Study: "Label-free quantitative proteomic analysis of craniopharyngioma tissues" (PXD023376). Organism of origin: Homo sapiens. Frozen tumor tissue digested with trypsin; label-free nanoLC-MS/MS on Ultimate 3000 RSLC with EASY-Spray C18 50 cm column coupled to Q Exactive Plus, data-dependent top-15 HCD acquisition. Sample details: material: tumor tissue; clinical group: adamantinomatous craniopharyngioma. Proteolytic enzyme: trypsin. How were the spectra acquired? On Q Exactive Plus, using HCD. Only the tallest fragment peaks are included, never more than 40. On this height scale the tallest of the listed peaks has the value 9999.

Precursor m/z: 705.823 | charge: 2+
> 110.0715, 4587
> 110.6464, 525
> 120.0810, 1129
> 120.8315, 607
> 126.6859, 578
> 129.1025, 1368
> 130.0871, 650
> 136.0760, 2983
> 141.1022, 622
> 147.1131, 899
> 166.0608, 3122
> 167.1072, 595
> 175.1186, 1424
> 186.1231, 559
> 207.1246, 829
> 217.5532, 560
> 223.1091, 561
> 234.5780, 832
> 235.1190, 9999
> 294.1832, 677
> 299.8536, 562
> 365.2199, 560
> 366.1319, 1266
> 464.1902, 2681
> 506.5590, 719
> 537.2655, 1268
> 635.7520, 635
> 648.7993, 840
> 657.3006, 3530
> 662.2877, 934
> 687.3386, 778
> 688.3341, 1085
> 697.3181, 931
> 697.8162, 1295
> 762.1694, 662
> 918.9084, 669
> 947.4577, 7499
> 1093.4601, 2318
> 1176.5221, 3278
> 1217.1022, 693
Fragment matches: 147.1131 [y1] | 294.1832 [y2] | 365.2199 [y3] | 537.2655 [y5] | 947.4577 [y9] | 1176.5221 [y11] | 657.3006 [y12++] | 235.1190 [b2] | 464.1902 [b4] | 129.1025 [y1-H2O] | 130.0871 [y1-NH3] | 207.1246 [a2] | 697.3181 [precursor-NH3++] | 110.0715 [imm H] | 120.0810 [imm F] | 697.8162 [precursor-NH3++ M+1]
Ranked matches:
- PHNDPNAQGDAFK [99%]
Elemental formula: C60H87N19O21
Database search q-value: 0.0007
From protein: U1 small nuclear ribonucleoprotein 70 kDa (SNRNP70, P08621)
Specificity: one end was not made by the enzyme
Residues whose order the peaks leave open: N3-D4, P5-Q8, G9-D10